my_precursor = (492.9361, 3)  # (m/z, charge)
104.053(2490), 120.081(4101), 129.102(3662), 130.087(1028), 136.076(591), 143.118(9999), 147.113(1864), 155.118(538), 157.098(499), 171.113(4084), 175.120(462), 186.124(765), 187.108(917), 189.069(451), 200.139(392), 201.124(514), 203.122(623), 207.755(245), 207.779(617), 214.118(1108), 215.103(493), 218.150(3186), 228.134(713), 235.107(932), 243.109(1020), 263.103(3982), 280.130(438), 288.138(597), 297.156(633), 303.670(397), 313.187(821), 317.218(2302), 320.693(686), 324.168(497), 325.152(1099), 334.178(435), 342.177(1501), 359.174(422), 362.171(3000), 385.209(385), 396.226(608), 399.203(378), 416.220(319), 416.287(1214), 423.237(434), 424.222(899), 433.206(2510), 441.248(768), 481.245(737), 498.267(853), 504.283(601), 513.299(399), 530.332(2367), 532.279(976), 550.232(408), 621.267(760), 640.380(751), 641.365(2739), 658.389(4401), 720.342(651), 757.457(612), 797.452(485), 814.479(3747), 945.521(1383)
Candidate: AVFDVMGVQNVVAK (prob. 99%)
Mods: none; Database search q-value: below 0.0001; Neutral mass: 1475.786 Da
Annotated peaks: 143.12 is a(2), 658.39 is y(6), 120.08 is imm(F), 171.11 is b(2), 263.10 is int(FD), 814.48 is y(8), 129.10 is y(1)-18, 218.15 is y(2), 362.17 is int(VFD), 641.37 is y(6)-17, 433.21 is b(4), 104.05 is imm(M), 530.33 is y(5), 317.22 is y(3), 147.11 is y(1), 342.18 is int(VQN), 945.52 is y(9), 416.29 is y(4), 214.12 is int(NV), 130.09 is y(1)-17, 243.11 is int(QN), 532.28 is b(5), 235.11 is int(FD-28), 187.11 is int(DV-28), 313.19 is int(NVV), 441.25 is int(VQNV), 186.12 is int(NV-28), 228.13 is int(VQ), 720.34 is b(7), 757.46 is y(7), 504.28 is a(5), 288.14 is int(VMG), 201.12 is y(2)-17, 157.10 is int(GV), 215.10 is int(DV), 797.45 is y(8)-17, 189.07 is int(MG), 513.30 is y(5)-17, 200.14 is y(2)-18

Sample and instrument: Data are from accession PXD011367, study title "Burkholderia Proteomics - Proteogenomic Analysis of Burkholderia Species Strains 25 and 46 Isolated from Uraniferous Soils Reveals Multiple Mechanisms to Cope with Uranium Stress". Sample organism: Burkholderia sp. H5.7(2011). The sample: strain: SRS-46; genome: SAMN08567954; material: cells; treatment: untreated (no uranium); dose: 0 µM uranium; time: 1 day; medium: 4 M medium with 0.04% yeast extract. For digestion, trypsin was used. The instrument used was Q Exactive.